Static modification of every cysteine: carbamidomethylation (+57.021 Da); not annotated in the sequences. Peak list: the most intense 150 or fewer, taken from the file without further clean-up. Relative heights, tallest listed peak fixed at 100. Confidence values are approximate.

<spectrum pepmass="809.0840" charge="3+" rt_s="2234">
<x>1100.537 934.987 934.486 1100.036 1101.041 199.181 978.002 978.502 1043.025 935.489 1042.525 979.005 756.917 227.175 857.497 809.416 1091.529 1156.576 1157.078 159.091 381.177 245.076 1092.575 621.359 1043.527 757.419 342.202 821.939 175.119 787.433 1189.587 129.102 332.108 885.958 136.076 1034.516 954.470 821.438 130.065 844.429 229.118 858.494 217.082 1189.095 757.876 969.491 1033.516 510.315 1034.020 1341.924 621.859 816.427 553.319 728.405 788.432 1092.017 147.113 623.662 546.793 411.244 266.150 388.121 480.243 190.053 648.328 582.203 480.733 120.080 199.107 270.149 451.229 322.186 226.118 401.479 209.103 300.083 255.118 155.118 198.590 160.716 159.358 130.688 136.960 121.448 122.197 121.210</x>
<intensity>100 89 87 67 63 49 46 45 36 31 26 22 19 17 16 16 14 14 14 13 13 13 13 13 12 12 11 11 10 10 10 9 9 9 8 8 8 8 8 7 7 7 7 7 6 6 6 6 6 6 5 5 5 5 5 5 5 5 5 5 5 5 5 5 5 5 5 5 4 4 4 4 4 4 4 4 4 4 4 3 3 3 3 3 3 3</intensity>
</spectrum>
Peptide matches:
1) LLDESPEEGVDRLDLYAVHVR: 0.99
Modifications: none
Formula: C106H169N29O36
Precursor mass error: +0.7 ppm
Matched intensity: 78%
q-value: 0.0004
Measured neutral mass: 2424.230 Da
Order not shown by the fragments: V10-D11, R12-D14, L15-A17, H19-V20
Interpreted peaks: 175.12 is y1, 411.24 is y3, 510.32 is y4, 857.50 is y7, 621.36 is y10++, 728.41 is y12++, 756.92 is y13++, 821.44 is y14++, 885.96 is y15++, 934.49 is y16++, 978.00 is y17++, 1042.53 is y18++, 1100.04 is y19++, 1156.58 is y20++, 227.18 is b2, 342.20 is b3, 969.49 is y17-NH3++, 1033.52 is y18-H2O++, 1091.53 is y19-NH3++, 199.18 is a2, 217.08 is internal ES, 229.12 is internal LD, 245.08 is internal DE, 332.11 is internal DES, 136.08 is immonium Y, 621.86 is y10++ iso1, 757.42 is y13++ iso1, 821.94 is y14++ iso1, 858.49 is y7 iso1, 934.99 is y16++ iso1, 935.49 is y16++ iso2, 978.50 is y17++ iso1, 979.01 is y17++ iso2, 1034.02 is y18-H2O++ iso1, 1034.52 is y18-H2O++ iso2, 1043.03 is y18++ iso1, 1043.53 is y18++ iso2, 1100.54 is y19++ iso1, 1101.04 is y19++ iso2, 1157.08 is y20++ iso1

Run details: The digesting enzyme was trypsin. Instrument = Orbitrap Fusion.